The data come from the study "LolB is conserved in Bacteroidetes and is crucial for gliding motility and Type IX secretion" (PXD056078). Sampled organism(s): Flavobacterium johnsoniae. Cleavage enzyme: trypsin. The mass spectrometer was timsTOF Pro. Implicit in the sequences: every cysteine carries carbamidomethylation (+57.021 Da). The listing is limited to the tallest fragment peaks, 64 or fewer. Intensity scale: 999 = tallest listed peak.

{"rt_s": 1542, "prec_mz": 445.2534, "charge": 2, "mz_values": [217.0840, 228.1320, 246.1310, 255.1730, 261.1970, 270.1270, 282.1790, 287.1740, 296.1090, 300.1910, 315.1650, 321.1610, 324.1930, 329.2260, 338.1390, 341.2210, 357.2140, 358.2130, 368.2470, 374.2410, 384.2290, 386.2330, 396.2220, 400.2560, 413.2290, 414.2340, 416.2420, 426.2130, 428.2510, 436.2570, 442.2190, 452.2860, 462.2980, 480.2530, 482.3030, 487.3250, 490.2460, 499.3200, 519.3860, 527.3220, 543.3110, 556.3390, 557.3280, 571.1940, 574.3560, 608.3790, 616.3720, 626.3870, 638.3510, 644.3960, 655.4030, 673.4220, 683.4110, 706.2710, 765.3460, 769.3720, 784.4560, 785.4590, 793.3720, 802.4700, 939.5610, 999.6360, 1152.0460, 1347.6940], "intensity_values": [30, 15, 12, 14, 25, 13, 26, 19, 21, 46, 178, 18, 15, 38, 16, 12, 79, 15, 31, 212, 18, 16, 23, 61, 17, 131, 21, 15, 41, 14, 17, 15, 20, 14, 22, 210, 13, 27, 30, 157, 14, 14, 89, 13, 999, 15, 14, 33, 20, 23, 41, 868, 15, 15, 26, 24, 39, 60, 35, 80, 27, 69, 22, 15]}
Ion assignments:
y3: 374.24
y4: 487.33
y5: 574.36
y6: 673.42
y7: 802.47
b2: 217.08
y3-17: 357.21
y5-17: 557.33
y7-18: 784.46
int. VSL: 300.19
int. SLN: 315.17
int. LNI: 341.22
int. VSLN: 414.23
int. SLNI: 428.25
Potential peptides: {"SEVSLNIK": 0.99}
Elemental formula: C38H68N10O14
Error: +0.7 ppm
Share of listed intensity explained: 70%
From protein: Small ribosomal subunit protein uS13 (rpsM, A5FN18)
Neutral mass: 888.492 Da